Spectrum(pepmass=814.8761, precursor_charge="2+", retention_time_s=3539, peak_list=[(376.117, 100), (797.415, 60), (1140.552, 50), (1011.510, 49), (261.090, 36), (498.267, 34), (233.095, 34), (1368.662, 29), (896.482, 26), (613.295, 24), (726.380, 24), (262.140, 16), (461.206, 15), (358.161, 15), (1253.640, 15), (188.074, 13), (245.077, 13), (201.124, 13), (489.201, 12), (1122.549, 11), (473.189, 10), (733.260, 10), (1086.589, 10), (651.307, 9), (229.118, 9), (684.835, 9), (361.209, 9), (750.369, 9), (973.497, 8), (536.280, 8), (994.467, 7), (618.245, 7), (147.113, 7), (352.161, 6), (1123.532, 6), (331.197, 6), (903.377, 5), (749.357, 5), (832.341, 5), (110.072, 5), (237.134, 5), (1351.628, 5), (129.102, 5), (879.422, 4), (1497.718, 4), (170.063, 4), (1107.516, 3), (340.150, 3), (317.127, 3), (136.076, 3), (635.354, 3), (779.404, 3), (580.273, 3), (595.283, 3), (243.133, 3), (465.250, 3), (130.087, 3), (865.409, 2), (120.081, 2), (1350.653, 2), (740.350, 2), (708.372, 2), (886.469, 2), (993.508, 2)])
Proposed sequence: MEDLEDVALDHVDK [almost certain, 99%]
Modifications: none | Monoisotopic mass: 1627.7400 Da | Mass error: -1.4 ppm | Bond coverage: 13 of 13 | Taxon: Homo sapiens | Observed mass: 1627.738 Da
Fragment matches: H immonium at 110.072; y1-H2O at 129.102; y1-NH3 at 130.087; y1 at 147.113; int DL-CO at 201.124; int DL at 229.118; a2 at 233.095; int HV at 237.134; int LE at 243.133; int ED at 245.077; b2 at 261.090; y2 at 262.140; int EDL-H2O at 340.150; int DHV at 352.161; int EDL at 358.161; y3 at 361.209; b3 at 376.117; a4 at 461.206; int DLED at 473.189; b4 at 489.201; y4 at 498.267; y5-H2O at 595.283; y5 at 613.295; b5 at 618.245; y12++ at 684.835; y6-H2O at 708.372; y6 at 726.380; y13-H2O++ at 740.350; y13++ at 749.357; y7-H2O at 779.404; y7 at 797.415; b7 at 832.341; y8 at 896.482; b8 at 903.377; y9-H2O at 993.508; y9 at 1011.510; y10-H2O at 1122.549; y10-NH3 at 1123.532; y10 at 1140.552; y11 at 1253.640; y12-H2O at 1350.653; y12-NH3 at 1351.628; y12 at 1368.662; y13 at 1497.718
Probably mixed in: MNALLLSAWFGHLR, charge 2, m/z 814.94; its peaks: b3 at 317.127; y7 at 886.469; y8 at 973.497; y9 at 1086.589

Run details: The sample was sourced from Homo sapiens. Which fragmentation method? HCD.